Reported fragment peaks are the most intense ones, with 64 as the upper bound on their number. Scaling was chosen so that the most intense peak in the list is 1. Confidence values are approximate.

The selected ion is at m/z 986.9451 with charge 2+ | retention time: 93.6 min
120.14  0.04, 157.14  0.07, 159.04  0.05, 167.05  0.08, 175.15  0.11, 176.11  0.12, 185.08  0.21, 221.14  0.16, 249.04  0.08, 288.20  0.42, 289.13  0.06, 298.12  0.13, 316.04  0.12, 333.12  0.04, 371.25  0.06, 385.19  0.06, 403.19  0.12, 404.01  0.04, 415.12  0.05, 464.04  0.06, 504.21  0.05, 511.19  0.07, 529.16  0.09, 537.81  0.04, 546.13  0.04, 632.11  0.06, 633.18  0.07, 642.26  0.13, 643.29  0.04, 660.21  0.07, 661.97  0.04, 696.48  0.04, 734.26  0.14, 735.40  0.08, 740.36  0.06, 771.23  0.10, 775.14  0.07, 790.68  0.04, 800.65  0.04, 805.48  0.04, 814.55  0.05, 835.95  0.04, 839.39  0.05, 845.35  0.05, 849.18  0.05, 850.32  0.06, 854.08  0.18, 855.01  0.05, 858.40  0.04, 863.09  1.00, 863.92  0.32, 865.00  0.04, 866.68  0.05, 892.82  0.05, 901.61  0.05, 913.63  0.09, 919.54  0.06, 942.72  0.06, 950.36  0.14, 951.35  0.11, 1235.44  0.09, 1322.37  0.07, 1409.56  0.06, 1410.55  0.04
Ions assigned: 175.15: y1 +R | 288.20: y2 +L | 403.19: y3 +D | 504.21: y4 +T | 734.26: y6 +TE | 849.18: y7 +D | 950.36: y8 +T | 1235.44: y11 +GLD | 1409.56: y13 +SS | 771.23: y14++ +M | 863.09: y16++ +PS | 913.63: y17++ +T | 249.04: b2 +FT | 385.19: y3-H2O | 854.08: y16-H2O++ | 415.12: b4-H2O | 546.13: b5-H2O | 221.14: a2 | 404.01: y3 isotope | 735.40: y6 isotope | 951.35: y8 isotope | 1410.55: y13 isotope
Candidate: FTPSMSSGLDTDTETDLR
Assignment confidence: 0.99
Mods: none
Molecular formula: C81H129N21O34S
Calculated mass: 1971.8732 Da
Bonds covered: 12 of 17
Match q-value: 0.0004

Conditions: Digestion of the proteins employed trypsin. Peptides were fragmented with HCD. Fragments were measured at unit resolution, so match them within 0.5 m/z.